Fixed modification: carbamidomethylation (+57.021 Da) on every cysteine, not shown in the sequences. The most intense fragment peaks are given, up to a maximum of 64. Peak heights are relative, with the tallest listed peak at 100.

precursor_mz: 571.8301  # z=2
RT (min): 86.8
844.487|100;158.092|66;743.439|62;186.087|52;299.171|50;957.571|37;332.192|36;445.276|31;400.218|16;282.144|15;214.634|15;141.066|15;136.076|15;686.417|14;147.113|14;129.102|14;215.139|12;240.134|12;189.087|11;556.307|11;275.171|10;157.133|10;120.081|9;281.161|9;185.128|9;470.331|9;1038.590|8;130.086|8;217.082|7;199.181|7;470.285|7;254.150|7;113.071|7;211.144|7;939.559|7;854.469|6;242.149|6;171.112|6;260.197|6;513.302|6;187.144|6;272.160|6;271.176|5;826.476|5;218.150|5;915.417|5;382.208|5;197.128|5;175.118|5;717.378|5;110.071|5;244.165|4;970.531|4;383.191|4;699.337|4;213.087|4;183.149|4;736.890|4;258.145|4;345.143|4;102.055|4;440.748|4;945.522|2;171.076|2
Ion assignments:
| m/z | ion |
|---|---|
| 129.102 | y1-H2O |
| 130.086 | y1-NH3 |
| 147.113 | y1 |
| 157.133 | int AL-CO |
| 158.092 | a2 |
| 171.112 | int GL |
| 185.128 | int AL |
| 186.087 | b2 |
| 187.144 | int LT-CO |
| 197.128 | int LT-H2O |
| 215.139 | int LT |
| 218.150 | y2 |
| 242.149 | int LQ |
| 254.150 | int LTG-H2O |
| 258.145 | y3-NH3 |
| 271.176 | a3 |
| 272.160 | int LTG |
| 275.171 | y3 |
| 281.161 | b3-H2O |
| 282.144 | b3-NH3 |
| 299.171 | b3 |
| 332.192 | y4 |
| 382.208 | b4-H2O |
| 383.191 | b4-NH3 |
| 400.218 | b4 |
| 445.276 | y5 |
| 470.285 | y10-H2O++ |
| 556.307 | y6-NH3 |
| 686.417 | y7 |
| 743.439 | y8 |
| 826.476 | y9-H2O |
| 844.487 | y9 |
| 939.559 | y10-H2O |
| 957.571 | y10 |
Leading candidate: NALTGLQIGGAK, probability 0.99
PTMs: none | Molecular formula: C49H87N15O16 | Theoretical neutral mass: 1141.6455 Da | Mass error: +0.1 ppm | Bond coverage: 9 of 11 | Measured neutral mass: 1141.646 Da | Order not shown by the fragments: N1-A2, L6-Q7

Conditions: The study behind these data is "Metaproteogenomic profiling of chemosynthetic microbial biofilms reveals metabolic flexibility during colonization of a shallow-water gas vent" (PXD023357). Conditions of this sample: organism: microbial mat metagenome (Epsilon- and Gammaproteobacteria); material: filamentous microbial biofilm; setting: shallow-water marine gas vent, about 3 m depth; extract: total protein, Laemmli buffer and urea, in-gel trypsin digest; method: label-free nanoLC-MS/MS, C18, Q Exactive HF, data-dependent acquisition. Protease used: trypsin.